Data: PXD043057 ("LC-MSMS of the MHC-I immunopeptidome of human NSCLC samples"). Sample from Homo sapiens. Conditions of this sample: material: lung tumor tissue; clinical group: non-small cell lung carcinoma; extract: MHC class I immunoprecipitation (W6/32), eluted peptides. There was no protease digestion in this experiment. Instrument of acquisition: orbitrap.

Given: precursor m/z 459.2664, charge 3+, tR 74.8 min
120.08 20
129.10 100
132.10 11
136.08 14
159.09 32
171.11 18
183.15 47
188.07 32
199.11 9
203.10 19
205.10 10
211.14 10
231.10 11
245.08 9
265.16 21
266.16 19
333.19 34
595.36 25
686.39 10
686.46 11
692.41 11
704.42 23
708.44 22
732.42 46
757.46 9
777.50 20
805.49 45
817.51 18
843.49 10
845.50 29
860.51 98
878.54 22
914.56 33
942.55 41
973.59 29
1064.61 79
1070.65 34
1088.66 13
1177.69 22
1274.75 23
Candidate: TPLPREVLHKW (firm)
Chemical formula: C65H102N18O15
Calculated monoisotopic mass: 1374.7772 Da
Mass error: +0.1 ppm
Explained intensity: 28%
Cleavages seen: 5 of 10
From protein: Mitochondrial outer membrane protein SLC25A46 (SLC25A46, Q96AG3)
Location: 184-194
Taxon: Homo sapiens
Neutral mass: 1374.777 Da
Peak annotations:
mz,ion
1064.61,y8
732.42,internal PREVLH
333.19,y2
159.09,imm W
595.36,internal PREVL
1274.75,y10
1177.69,y9
171.11,a2
692.41,internal PLPREV
205.10,y1
199.11,b2